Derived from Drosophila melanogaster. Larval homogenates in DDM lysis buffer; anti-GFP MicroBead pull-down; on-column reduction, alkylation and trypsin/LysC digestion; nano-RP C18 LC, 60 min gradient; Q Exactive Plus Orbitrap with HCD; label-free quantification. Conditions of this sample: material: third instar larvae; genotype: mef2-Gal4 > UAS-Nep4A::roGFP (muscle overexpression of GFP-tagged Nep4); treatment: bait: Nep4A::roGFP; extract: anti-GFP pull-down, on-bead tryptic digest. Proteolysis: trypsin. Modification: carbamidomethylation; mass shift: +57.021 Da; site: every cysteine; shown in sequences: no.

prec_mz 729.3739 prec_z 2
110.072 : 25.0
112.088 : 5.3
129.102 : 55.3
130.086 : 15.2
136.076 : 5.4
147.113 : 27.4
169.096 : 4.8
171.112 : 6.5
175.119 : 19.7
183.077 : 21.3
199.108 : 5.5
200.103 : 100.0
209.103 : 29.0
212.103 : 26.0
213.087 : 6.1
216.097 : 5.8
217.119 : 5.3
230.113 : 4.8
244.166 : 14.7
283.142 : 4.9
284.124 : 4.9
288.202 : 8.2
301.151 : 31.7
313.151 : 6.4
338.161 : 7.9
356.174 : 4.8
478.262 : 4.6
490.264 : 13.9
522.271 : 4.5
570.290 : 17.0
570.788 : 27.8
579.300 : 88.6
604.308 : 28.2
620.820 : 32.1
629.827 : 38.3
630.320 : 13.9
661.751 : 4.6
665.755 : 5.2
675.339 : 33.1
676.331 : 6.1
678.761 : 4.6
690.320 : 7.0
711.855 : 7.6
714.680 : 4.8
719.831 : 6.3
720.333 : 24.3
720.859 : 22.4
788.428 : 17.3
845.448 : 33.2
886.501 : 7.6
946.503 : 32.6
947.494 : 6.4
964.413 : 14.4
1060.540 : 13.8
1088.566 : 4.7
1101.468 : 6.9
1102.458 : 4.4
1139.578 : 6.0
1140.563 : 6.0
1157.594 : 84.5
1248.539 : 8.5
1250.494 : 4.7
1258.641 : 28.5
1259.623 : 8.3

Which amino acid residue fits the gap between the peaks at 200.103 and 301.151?
It works out to 101.048, which fits threonine (T) (residue mass 101.048).

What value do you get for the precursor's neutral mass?
1456.733 Da, which is the difference m/z − 1.00728 multiplied by 2.

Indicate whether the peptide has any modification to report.
No modifications to list.

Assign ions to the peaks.
147.113: y1
490.264: y5
604.308: y6
675.339: y7
788.428: y8
845.448: y9
946.503: y10
1060.540: y11
1157.594: y12
579.300: y12(2+)
1258.641: y13
629.827: y13(2+)
200.103: b2
301.151: b3
129.102: y1-18
130.086: y1-17
1139.578: y12-18
1140.563: y12-17
570.290: y12-18(2+)
570.788: y12-17(2+)
620.820: y13-18(2+)
183.077: b2-17
283.142: b3-18
284.124: b3-17
720.859: prec-17(2+)
171.112: GL internal
199.108: TP internal
212.103: PN internal
216.097: NT internal
230.113: QT internal
313.151: TPN internal

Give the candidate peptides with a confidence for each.
* AQTPNTGLANGGTQK	99%